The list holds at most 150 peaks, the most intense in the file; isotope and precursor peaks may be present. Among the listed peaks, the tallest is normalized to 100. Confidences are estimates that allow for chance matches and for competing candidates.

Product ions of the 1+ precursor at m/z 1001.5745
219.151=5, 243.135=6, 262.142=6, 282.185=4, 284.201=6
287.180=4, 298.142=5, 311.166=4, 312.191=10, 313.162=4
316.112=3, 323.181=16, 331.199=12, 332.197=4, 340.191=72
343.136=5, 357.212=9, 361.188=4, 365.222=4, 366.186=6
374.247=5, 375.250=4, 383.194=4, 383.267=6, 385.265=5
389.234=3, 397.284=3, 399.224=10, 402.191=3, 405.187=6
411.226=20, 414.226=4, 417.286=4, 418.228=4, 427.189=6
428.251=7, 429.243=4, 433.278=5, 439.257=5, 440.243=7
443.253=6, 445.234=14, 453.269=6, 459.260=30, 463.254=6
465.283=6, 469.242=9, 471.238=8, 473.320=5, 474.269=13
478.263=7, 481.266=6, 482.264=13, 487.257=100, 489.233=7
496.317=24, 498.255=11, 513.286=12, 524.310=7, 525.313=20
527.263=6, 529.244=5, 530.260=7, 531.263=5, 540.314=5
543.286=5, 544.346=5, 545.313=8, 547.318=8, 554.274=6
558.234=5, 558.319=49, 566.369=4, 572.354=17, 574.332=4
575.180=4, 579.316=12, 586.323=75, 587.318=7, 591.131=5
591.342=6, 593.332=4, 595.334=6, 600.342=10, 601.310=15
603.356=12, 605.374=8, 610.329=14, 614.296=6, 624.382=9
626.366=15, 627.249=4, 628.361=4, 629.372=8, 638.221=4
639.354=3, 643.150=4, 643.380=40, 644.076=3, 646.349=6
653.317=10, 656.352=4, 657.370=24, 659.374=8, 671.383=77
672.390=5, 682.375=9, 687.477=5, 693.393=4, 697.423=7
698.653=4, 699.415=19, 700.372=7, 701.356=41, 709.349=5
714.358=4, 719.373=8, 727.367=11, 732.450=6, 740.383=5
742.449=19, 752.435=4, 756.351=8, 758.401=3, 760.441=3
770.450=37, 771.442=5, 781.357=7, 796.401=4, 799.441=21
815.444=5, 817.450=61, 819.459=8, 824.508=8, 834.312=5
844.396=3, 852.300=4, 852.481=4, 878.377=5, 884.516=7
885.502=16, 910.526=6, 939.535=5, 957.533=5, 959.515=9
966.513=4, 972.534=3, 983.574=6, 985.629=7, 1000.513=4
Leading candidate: LAPELFVNV (high, 99%)
Formula: C48H76N10O13 | Monoisotopic mass: 1000.5593 Da | Intensity explained: 22% | Bond coverage: 6 of 8 | Precursor neutral mass: 1000.567 Da | Residues the ladder does not order: L1-A2, N8-V9
Annotated peaks: 671.383 -> b6; 817.450 -> y7; 643.380 -> a6; 770.450 -> b7; 496.317 -> a5; 799.441 -> y7-H2O; 411.226 -> b4; 742.449 -> a7; 331.199 -> y3; 478.263 -> y4; 524.310 -> b5; 771.442 -> b7 M+1; 672.390 -> b6 M+1; 282.185 -> b3; 574.332 -> y5-NH3; 332.197 -> y3 M+1; 752.435 -> b7-H2O

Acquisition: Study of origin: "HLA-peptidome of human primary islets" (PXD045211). The sample originates from Homo sapiens. Sample conditions: material: pancreatic islets; clinical group: non-diabetic donor; treatment: none (untreated); extract: HLA class I-bound peptides (W6/32 immunoprecipitation). These peptides were analyzed without prior protease digestion. Acquisition was done on timsTOF SCP.